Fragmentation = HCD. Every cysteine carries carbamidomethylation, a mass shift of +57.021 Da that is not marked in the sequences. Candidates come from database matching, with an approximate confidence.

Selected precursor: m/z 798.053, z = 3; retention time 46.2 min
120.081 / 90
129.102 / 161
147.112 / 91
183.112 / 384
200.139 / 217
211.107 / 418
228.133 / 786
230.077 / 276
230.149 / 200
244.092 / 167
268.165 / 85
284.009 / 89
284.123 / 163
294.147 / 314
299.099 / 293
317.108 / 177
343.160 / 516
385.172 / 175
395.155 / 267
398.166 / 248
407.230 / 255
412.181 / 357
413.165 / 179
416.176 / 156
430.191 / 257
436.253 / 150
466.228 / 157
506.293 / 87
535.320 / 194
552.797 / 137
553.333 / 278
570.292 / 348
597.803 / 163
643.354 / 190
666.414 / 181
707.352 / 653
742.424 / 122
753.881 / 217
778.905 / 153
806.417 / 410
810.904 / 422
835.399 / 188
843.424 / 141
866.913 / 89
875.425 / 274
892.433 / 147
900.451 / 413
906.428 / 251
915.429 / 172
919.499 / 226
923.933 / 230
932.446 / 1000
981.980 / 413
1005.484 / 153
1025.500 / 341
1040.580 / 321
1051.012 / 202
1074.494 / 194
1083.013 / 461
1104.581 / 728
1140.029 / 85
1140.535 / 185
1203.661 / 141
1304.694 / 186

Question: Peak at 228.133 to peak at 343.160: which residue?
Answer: The distance between the peaks is 115.027, which fits the residue mass of aspartate (D), 115.027.

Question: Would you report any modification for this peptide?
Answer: Yes. The peptide carries the following: oxidation on M20.

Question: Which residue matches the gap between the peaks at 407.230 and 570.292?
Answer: That is a gap of 163.062, so it matches tyrosine (Y) (residue mass 163.063).

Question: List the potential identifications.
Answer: LNDSVNENSDTVGQIVHYIM[Oxidation]K 99%

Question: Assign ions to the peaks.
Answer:
932.45	y16^2
228.13	b2
1104.58	y9
707.35	y5
343.16	b3
1083.01	y19^2
810.90	y14^2
211.11	b2-NH3
981.98	y17^2
900.45	y16-CH4SO^2
806.42	y6
412.18	b4-H2O
570.29	y4
1025.50	y18^2
1040.58	y9-CH4SO
294.15	y2
299.10	int. NDS-H2O
230.08	int. ND
875.43	y15^2
430.19	b4
407.23	y3
923.93	y16-NH3^2
919.50	y7
200.14	a2
753.88	y13^2
1051.01	y19-CH4SO^2
230.15	y2-CH4SO
1074.49	y19-NH3^2
643.35	y5-CH4SO
1304.69	y11
1140.54	y20^2 iso1
413.17	b4-NH3
317.11	int. NDS
244.09	int. NE
129.10	y1-H2O
416.18	int. NDSV
778.91	y14-CH4SO^2
1203.66	y10
843.42	y15-CH4SO^2
552.80	y9^2
742.42	y6-CH4SO
147.11	y1
866.91	y15-NH3^2
506.29	y4-CH4SO
1140.03	y20^2

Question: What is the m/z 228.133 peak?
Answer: m/z 228.133 is b2: the first 2 residues (LN), charge 1+.

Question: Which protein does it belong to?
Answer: RELT-like protein 1 (RELL1, Q8IUW5), residues 106 to 126.